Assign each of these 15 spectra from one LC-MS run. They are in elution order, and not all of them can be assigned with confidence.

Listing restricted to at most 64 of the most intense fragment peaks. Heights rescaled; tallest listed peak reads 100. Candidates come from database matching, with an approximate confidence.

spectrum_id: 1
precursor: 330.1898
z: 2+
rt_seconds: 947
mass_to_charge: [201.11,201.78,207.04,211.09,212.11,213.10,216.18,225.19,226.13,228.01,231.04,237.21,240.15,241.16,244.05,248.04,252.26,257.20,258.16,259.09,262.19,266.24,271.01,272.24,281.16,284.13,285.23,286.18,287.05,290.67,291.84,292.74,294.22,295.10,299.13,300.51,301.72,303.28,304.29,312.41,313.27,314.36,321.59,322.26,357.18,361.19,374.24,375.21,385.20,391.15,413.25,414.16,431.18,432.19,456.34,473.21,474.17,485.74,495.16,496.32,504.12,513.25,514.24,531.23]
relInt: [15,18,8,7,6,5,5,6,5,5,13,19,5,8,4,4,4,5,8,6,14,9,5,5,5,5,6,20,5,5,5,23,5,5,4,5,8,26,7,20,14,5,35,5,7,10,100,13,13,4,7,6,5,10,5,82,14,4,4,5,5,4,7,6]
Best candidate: GEVIGGK - 70%
Labelled peaks: 237.21 is y5++, 258.16 is a3, 286.18 is b3, 321.59 is precursor-H2O++, 374.24 is y4, 375.21 is y4 isotope, 473.21 is y5, 474.17 is y5 isotope, 513.25 is b6

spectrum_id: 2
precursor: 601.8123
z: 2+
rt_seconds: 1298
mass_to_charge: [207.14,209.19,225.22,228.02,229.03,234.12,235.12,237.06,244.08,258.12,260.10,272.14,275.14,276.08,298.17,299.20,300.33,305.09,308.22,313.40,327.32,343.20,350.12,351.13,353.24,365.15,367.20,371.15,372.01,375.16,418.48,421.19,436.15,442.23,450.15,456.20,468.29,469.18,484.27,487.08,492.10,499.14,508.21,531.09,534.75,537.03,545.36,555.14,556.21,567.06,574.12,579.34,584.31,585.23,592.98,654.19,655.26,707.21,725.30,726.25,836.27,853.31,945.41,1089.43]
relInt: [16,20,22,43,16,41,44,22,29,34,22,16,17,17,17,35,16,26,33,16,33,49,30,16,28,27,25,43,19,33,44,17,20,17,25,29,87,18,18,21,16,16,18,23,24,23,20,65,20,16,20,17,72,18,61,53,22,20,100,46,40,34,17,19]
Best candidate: unidentified

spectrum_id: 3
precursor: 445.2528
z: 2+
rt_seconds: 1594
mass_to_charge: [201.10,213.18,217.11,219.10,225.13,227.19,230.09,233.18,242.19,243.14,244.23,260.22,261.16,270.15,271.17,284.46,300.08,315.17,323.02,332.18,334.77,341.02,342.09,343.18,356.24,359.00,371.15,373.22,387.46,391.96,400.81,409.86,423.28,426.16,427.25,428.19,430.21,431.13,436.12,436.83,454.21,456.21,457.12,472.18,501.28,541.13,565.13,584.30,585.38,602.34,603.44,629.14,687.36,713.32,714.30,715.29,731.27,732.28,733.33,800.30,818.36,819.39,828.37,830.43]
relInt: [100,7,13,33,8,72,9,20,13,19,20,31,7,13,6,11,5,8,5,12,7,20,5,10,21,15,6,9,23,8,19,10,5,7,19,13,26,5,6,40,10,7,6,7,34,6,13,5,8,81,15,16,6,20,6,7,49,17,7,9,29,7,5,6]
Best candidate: ASETAGLLK - 99%
Molecular formula: C38H68N10O14
Labelled peaks: 243.14 is y2-NH3, 260.22 is y2, 371.15 is b4-H2O, 373.22 is y3, 409.86 is y8++, 430.21 is y4, 431.13 is y4 isotope, 501.28 is y5, 584.30 is y6-H2O, 602.34 is y6, 603.44 is y6 isotope, 713.32 is y7-H2O, 715.29 is a8, 731.27 is y7, 732.28 is y7 isotope, 818.36 is y8, 819.39 is y8 isotope

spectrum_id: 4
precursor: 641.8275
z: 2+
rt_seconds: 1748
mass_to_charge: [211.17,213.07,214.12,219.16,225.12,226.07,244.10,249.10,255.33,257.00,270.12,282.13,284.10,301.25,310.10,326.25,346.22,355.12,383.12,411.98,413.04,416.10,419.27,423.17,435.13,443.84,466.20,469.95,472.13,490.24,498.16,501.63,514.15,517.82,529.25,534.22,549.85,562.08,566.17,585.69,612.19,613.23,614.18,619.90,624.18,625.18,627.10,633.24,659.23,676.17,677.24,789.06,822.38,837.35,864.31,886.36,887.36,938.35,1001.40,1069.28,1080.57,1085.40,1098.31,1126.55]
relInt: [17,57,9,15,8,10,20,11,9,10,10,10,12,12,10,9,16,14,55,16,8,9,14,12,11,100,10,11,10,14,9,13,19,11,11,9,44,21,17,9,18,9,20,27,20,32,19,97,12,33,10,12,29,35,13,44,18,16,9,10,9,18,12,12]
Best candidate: LAPDPLNGGGM(ox)PK - 95%
Molecular formula: C55H91N15O18S
Labelled peaks: 226.07 is y2-H2O, 244.10 is y2, 282.13 is b3, 443.84 is y9++, 466.20 is a5, 549.85 is y11++, 562.08 is y6, 659.23 is y7-NH3, 676.17 is y7, 677.24 is y7 isotope, 886.36 is y9, 887.36 is y9 isotope, 1001.40 is y10, 1098.31 is y11

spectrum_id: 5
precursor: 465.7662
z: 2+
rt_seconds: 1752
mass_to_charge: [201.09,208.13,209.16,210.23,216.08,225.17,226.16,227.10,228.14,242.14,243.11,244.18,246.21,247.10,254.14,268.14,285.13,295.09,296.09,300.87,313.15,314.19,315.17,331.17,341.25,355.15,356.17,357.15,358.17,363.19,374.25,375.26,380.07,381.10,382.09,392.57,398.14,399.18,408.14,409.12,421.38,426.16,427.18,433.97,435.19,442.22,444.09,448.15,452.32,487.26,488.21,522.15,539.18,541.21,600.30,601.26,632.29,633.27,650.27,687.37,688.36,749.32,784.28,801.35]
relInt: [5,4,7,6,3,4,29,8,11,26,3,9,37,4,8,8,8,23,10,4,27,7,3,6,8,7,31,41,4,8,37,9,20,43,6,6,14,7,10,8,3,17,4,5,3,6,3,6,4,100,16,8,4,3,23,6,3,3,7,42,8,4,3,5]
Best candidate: ENSLIQVK - 99%
Molecular formula: C40H71N11O14
Labelled peaks: 216.08 is a2, 226.16 is b2-H2O, 228.14 is y2-H2O, 244.18 is b2 or y4++, 246.21 is y2, 313.15 is b3-H2O, 331.17 is b3, 356.17 is y3-H2O, 357.15 is y3-NH3, 358.17 is y3-NH3 isotope, 374.25 is y3, 375.26 is y3 isotope, 426.16 is b4-H2O, 444.09 is b4, 487.26 is y4, 488.21 is y4 isotope, 539.18 is b5-H2O, 600.30 is y5, 601.26 is y5 isotope, 687.37 is y6, 688.36 is y6 isotope

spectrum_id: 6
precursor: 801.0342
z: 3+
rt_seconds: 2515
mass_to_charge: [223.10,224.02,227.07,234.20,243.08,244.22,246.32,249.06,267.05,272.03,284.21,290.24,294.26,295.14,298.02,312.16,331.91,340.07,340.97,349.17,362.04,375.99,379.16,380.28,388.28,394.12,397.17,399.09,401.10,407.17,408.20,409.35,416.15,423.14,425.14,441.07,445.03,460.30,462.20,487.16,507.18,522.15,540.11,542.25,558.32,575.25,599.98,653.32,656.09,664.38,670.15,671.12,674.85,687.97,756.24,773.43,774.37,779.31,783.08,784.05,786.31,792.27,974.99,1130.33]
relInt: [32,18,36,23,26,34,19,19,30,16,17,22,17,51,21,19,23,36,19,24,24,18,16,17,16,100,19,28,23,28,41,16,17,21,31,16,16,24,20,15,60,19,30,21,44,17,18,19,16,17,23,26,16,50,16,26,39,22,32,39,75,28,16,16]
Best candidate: no peptide assigned

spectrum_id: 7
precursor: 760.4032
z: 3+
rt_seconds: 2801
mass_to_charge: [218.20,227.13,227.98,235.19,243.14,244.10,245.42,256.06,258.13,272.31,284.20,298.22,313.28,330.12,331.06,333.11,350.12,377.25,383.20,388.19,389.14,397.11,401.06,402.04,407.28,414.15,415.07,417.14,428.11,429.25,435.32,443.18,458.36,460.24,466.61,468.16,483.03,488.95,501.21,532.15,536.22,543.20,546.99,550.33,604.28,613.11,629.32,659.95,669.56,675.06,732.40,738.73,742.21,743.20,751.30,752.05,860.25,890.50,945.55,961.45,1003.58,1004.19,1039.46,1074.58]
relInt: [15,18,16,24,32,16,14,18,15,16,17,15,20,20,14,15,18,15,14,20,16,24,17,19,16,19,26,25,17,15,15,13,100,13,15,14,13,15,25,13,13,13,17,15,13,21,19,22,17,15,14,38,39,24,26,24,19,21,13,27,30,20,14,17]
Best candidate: TTAPEGLVLGHEITGEVIETGR - 55%
Labelled peaks: 256.06 is b3-H2O, 333.11 is y3, 659.95 is b13++, 738.73 is b15++, 751.30 is b8-H2O, 860.25 is y8, 890.50 is y17++, 961.45 is y9, 1003.58 is y19++, 1074.58 is y10

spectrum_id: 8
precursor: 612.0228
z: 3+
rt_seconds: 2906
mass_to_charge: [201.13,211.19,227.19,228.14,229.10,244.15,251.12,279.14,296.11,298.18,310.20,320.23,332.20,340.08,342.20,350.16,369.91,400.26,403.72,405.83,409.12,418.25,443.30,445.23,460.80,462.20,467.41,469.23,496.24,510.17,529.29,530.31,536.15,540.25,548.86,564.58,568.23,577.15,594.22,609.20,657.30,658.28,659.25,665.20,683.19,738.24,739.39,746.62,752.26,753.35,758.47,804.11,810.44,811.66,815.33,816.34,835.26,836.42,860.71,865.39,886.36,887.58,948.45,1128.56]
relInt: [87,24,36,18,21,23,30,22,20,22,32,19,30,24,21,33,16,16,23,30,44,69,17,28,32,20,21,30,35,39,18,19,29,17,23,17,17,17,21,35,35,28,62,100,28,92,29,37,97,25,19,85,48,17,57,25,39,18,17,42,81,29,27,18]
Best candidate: KITGSGVTAALLKQAGYR - 30%
Labelled peaks: 244.15 is b5++, 400.26 is b4, 418.25 is y7++, 510.17 is y9++, 577.15 is y5-NH3, 594.22 is y5, 746.62 is y15++, 815.33 is b9, 816.34 is b9 isotope, 835.26 is y7, 836.42 is y7 isotope, 886.36 is b10, 948.45 is y8

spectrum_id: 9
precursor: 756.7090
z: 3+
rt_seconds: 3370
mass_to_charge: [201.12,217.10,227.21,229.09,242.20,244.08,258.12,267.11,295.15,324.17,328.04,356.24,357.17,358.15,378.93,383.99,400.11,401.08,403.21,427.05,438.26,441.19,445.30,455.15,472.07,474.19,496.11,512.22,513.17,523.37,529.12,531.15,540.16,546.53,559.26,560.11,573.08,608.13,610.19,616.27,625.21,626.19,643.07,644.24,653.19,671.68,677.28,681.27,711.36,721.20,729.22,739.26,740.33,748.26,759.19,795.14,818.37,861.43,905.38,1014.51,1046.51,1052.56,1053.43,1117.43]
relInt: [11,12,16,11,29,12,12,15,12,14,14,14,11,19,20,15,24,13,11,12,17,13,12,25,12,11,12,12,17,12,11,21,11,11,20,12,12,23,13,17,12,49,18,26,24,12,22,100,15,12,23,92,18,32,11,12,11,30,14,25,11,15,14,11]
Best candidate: DTSRNPLFDAVFSMQNANIK - 90%
Molecular formula: C98H154N28O32S
Labelled peaks: 217.10 is b2, 242.20 is y2-H2O, 356.24 is y3-H2O, 445.30 is y4, 559.26 is y5 or b10++, 818.37 is y7, 905.38 is y8, 1046.51 is b9, 1052.56 is y9, 1117.43 is b10

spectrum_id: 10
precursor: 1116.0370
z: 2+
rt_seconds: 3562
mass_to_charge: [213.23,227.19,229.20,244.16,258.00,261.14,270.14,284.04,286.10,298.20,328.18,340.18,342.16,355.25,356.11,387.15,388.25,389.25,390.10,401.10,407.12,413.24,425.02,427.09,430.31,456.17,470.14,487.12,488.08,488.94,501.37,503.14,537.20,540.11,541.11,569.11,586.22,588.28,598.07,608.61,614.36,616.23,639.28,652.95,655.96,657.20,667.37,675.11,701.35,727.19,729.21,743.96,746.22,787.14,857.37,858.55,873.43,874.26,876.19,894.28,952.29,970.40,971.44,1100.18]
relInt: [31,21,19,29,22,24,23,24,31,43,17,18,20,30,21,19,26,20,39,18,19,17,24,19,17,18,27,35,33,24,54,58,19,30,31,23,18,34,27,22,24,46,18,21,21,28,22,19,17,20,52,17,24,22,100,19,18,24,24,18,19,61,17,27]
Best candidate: no confident match

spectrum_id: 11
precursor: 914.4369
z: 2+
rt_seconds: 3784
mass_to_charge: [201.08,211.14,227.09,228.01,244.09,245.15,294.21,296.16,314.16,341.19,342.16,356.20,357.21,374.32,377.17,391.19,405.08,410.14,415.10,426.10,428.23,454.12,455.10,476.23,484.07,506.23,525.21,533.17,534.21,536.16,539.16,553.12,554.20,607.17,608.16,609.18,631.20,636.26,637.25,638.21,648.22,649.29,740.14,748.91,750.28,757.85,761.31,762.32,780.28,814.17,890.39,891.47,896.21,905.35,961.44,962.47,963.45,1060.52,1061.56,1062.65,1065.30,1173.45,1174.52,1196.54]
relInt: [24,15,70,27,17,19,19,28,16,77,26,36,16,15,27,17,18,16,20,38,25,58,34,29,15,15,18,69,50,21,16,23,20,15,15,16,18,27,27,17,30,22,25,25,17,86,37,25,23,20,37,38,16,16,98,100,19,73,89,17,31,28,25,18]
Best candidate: not identified

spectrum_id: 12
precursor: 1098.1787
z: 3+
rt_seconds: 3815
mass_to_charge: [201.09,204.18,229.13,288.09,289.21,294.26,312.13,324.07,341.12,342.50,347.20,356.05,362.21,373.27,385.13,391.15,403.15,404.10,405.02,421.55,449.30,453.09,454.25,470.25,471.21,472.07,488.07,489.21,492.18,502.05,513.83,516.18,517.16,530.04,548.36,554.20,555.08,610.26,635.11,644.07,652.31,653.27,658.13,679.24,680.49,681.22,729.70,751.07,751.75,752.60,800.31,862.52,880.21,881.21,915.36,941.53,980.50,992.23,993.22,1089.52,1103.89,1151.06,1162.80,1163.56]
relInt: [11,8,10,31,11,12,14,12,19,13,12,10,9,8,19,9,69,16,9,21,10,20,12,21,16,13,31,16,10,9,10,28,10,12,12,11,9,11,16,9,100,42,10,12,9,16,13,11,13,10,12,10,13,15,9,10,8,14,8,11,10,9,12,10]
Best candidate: not identified

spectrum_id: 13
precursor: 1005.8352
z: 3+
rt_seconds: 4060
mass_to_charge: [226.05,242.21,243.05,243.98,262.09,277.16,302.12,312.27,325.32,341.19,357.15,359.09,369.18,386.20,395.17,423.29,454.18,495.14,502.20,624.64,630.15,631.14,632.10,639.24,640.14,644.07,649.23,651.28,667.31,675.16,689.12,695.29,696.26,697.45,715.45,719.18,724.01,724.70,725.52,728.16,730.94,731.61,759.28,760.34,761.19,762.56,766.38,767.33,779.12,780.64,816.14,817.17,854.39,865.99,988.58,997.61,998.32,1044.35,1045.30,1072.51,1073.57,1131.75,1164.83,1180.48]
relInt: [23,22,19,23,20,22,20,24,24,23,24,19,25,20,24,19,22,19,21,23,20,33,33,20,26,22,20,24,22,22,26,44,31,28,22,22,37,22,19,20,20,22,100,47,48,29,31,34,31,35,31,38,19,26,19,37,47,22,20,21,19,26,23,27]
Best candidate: unknown

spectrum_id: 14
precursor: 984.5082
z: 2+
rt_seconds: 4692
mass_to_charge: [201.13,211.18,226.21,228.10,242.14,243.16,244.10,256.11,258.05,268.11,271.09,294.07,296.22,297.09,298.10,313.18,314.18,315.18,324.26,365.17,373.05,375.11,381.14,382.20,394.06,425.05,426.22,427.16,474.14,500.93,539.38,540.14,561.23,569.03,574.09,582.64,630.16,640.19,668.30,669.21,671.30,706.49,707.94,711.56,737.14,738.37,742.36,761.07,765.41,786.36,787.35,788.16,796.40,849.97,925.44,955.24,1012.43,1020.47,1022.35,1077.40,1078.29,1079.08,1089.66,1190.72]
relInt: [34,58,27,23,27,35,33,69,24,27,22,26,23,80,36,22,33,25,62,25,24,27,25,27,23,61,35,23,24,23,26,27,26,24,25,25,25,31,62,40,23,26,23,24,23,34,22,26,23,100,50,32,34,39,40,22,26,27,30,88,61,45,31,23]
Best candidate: unknown

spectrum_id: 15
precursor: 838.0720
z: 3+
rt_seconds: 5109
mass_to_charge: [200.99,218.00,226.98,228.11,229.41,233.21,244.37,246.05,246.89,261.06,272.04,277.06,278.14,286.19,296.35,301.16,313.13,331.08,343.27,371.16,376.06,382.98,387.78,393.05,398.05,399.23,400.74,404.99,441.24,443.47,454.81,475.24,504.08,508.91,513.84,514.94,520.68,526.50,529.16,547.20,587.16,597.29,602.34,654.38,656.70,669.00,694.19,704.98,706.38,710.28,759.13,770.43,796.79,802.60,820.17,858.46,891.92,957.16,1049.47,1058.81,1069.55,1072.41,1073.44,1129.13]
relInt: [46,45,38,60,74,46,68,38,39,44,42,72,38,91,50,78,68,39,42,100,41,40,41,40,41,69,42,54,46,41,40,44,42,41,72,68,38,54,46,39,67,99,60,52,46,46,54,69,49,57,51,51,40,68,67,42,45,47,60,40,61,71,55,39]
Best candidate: no peptide assigned

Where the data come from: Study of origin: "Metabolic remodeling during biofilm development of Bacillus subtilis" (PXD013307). The biological source of the sample is Bacillus subtilis subsp. subtilis NCIB 3610 = ATCC 6051 = DSM 10. Proteins were digested with trypsin. The technique used to fragment the peptides was HCD. Fragments were measured at unit resolution, so match them within 0.5 m/z.